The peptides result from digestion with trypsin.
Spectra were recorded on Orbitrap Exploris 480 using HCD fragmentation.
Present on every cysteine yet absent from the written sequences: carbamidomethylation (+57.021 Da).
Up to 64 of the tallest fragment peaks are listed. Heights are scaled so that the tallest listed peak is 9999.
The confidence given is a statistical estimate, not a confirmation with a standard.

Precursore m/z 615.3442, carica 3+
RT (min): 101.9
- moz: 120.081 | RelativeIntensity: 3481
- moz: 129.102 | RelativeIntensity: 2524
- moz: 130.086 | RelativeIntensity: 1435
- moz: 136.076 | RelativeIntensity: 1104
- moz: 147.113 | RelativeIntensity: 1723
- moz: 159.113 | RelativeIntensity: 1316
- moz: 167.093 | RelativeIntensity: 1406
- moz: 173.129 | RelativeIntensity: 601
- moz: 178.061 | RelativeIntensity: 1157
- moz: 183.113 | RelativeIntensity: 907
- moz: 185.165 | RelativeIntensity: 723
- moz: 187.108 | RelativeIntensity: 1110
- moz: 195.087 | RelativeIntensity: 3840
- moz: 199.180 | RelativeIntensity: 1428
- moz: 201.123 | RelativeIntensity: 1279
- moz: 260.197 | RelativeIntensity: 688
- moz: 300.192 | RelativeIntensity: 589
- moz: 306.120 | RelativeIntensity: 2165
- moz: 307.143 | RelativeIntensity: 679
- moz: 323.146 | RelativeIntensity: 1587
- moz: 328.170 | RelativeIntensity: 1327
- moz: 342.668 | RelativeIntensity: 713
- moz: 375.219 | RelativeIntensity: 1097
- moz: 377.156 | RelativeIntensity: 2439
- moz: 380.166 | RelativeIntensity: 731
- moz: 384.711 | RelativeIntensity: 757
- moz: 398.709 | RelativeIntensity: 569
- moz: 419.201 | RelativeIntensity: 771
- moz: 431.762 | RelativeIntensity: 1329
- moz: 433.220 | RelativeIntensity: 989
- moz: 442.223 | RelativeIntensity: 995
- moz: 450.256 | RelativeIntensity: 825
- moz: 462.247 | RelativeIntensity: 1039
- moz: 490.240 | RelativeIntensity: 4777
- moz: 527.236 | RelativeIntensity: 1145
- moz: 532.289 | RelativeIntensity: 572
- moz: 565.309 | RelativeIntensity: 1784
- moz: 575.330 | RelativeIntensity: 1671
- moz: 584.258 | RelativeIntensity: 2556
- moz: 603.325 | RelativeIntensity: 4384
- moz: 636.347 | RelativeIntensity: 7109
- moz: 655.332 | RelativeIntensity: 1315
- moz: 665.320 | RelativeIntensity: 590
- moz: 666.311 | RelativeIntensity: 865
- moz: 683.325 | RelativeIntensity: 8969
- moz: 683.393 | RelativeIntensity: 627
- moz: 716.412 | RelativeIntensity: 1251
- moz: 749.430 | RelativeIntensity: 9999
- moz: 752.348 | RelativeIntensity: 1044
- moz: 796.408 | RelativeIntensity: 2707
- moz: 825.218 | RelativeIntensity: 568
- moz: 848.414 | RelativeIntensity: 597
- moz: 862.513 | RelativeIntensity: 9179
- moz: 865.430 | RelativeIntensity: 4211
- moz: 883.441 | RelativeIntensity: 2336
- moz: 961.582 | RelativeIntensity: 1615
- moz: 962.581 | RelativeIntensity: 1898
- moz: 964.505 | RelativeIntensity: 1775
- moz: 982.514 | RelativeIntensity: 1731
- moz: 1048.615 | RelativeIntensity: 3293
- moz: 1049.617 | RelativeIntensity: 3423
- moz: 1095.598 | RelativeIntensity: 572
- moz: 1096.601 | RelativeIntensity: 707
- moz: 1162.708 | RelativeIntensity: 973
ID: GHQGFGVLSVILAN(-nh3)HAIK, 70%
Observed mass: 1843.011 Da
Fragment matches: 120.081 F immonium | 129.102 y1-H2O | 130.086 y1-NH3 | 147.113 y1 | 159.113 int(SV-CO) | 167.093 a2 | 173.129 int(LS-CO) | 183.113 int(LS-H2O) | 187.108 int(SV) | 195.087 b2 | 201.123 int(LS) | 260.197 y2 | 300.192 int(VLS) | 306.120 b3-NH3 | 323.146 b3 | 375.219 y7^2+ | 377.156 int(AN(-nh3)HA) | 380.166 b4 | 398.709 b8^2+ | 419.201 int(LAN(-nh3)H) | 431.762 y8^2+ | 433.220 b9-H2O^2+ | 442.223 b9^2+ | 527.236 b5 | 565.309 y5 | 584.258 b6 | 636.347 y6 | 655.332 a7 | 665.320 b7-H2O | 683.325 b7 | 749.430 y7 | 796.408 b8 | 862.513 y8 | 865.430 b9-H2O | 883.441 b9 | 961.582 y9 | 962.581 y9 isotope | 964.505 b10-H2O | 982.514 b10 | 1048.615 y10 | 1049.617 y10 isotope | 1095.598 b11 | 1096.601 b11 isotope